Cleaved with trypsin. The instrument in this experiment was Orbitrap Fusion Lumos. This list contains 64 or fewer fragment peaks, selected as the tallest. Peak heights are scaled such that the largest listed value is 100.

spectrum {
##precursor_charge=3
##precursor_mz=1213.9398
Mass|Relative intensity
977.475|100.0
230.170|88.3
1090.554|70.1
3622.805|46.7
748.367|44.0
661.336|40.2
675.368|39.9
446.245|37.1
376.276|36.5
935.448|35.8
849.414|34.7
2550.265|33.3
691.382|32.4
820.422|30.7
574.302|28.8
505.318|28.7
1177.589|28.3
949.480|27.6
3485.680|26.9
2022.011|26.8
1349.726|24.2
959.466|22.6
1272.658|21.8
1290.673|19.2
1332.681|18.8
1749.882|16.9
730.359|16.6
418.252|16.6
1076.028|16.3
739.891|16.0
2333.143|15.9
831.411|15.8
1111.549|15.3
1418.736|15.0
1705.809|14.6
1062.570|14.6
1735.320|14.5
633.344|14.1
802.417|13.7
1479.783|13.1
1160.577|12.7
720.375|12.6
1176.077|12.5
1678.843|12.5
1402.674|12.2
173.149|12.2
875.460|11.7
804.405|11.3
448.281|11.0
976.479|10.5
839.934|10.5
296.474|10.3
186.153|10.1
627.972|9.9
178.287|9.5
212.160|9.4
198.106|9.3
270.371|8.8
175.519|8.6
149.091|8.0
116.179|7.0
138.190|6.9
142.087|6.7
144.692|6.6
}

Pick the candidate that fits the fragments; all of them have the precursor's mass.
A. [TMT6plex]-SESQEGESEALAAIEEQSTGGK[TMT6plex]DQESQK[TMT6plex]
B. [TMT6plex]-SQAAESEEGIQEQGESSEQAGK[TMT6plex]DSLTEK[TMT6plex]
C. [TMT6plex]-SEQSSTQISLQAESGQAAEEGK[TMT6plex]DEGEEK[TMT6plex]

Pick C, [TMT6plex]-SEQSSTQISLQAESGQAAEEGK[TMT6plex]DEGEEK[TMT6plex]. b and y ions matched: 4 for A, 2 for B and 27 for C.

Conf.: very high, 99%
Annotation:
| m/z | ion |
|---|---|
| 376.28 | y1 |
| 505.32 | y2 |
| 691.38 | y4 |
| 820.42 | y5 |
| 935.45 | y6 |
| 1349.73 | y8 |
| 675.37 | y8^2 |
| 739.89 | y9^2 |
| 804.41 | y10^2 |
| 1678.84 | y11 |
| 839.93 | y11^2 |
| 1749.88 | y12 |
| 875.46 | y12^2 |
| 2022.01 | y15 |
| 1076.03 | y16^2 |
| 1111.55 | y17^2 |
| 2550.27 | y20 |
| 446.25 | b2 |
| 574.30 | b3 |
| 661.34 | b4 |
| 748.37 | b5 |
| 849.41 | b6 |
| 977.48 | b7 |
| 1090.55 | b8 |
| 1177.59 | b9 |
| 1290.67 | b10 |
| 1418.74 | b11 |
| 802.42 | y5-H2O |
| 2333.14 | y18-NH3 |
| 730.36 | b5-H2O |
| 831.41 | b6-H2O |
| 959.47 | b7-H2O |
| 1160.58 | b9-NH3 |
| 1272.66 | b10-H2O |
| 418.25 | a2 |
| 633.34 | a4 |
| 720.38 | a5 |
| 949.48 | a7 |
| 230.17 | tag ion |